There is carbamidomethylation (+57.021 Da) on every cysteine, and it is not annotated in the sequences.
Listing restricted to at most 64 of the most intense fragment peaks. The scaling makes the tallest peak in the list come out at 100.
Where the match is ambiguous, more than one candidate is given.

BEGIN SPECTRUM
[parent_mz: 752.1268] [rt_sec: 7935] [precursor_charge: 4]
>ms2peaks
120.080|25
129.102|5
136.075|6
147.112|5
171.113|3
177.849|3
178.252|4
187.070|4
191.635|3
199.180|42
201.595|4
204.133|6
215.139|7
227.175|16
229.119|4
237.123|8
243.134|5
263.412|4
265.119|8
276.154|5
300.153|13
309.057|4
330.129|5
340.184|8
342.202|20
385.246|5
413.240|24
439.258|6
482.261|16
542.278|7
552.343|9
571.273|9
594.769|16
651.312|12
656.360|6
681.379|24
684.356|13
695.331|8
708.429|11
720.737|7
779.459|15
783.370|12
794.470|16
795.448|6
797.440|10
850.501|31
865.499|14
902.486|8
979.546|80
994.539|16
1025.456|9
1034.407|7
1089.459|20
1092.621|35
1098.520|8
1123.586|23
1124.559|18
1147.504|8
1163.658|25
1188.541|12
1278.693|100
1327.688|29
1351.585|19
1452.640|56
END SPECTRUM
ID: LPEIVEIAEEFGLLTYVDDAHGSGVM[Oxidation]GK [98%]
Theoretical neutral mass: 3004.4740 Da; Matched intensity: 42%; Cleavages seen: 16 of 27; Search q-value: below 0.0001; Neutral mass: 3004.478 Da; Order not shown by the fragments: L1-E3, I4-V5, F11-G12, D18-H21, G22-M26
Peak assignments:
y1: 147.112
y2: 204.133
y7: 651.312
y11: 1089.459
y12: 1188.541
y12^2: 594.769
y13: 1351.585
y14: 1452.640
y15^2: 783.370
b3: 340.184
b5: 552.343
b6: 681.379
b7: 794.470
b8: 865.499
b9: 994.539
b10: 1123.586
b12: 1327.688
y1-18: 129.102
y11-64: 1025.456
int(AEE): 330.129
int(EIV): 342.202
int(GLLT): 385.246
int(VEIA): 413.240
int(PEIV): 439.258
immonium F: 120.080
immonium Y: 136.075

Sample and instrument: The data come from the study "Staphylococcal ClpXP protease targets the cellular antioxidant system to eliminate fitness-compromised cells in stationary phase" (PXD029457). Material from Staphylococcus aureus was analysed. enzyme=trypsin. Acquisition was done on Orbitrap Fusion Lumos.